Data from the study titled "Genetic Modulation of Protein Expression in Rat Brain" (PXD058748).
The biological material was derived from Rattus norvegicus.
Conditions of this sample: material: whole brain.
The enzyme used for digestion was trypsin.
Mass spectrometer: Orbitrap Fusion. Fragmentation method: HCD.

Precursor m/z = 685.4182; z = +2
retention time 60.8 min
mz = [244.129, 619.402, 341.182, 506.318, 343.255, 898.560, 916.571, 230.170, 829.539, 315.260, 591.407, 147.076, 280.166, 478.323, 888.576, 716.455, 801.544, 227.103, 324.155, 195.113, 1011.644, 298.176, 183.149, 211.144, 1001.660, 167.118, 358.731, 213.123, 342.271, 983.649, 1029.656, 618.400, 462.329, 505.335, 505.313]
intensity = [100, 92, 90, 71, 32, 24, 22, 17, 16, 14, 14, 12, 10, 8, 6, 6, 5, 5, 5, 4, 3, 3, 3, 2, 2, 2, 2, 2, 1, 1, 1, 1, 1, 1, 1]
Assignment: [+229.1629]-IYLPLSLPPQ
Confidence: high
Calculated monoisotopic mass: 1368.8220 Da | Error: -0.1 ppm | Matched intensity: 98% | From protein: ATP synthase complex subunit 8 (Mt-atp8, Q5UAJ5) | Position in protein: 58-67 | Protein's organism: Rattus norvegicus | Neutral mass: 1368.822 Da
Annotation:
ion	m/z
y2	244.129
b3	619.402
y3	341.182
b2	506.318
b1	343.255
b6-18	898.560
b6	916.571
intact tag	230.170
b5	829.539
a1	315.260
a3	591.407
y1	147.076
int PLS-18	280.166
a2	478.323
a6	888.576
b4	716.455
a5	801.544
y2-17	227.103
y3-17	324.155
int PP	195.113
b7-18	1011.644
int PLS	298.176
int LP-28	183.149
int LP	211.144
a7	1001.660
int PP-28	167.118
b7	1029.656